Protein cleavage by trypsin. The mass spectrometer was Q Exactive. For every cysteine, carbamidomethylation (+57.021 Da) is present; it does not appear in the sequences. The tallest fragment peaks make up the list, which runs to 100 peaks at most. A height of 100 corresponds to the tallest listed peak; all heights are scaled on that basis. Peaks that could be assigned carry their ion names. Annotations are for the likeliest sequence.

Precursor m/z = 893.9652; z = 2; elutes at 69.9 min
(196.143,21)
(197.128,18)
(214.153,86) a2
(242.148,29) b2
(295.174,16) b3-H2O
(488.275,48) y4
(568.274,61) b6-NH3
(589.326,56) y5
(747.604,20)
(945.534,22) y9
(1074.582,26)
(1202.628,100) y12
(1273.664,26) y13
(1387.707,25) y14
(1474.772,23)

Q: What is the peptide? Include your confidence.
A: QIASNAGAEASVVTNQVK
Certainty: firm, 99%

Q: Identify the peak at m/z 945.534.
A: Ion: y9. m/z: 945.534. Corresponds to the last 9 residues (ASVVTNQVK), charge 1+.

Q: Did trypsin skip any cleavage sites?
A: Zero.

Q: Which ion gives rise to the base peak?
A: Ion: y12. m/z: 1202.628. Corresponds to the last 12 residues (GAEASVVTNQVK), charge 1+.

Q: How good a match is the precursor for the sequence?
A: The m/z should be 893.9683 in theory, so the error is -3.5 ppm.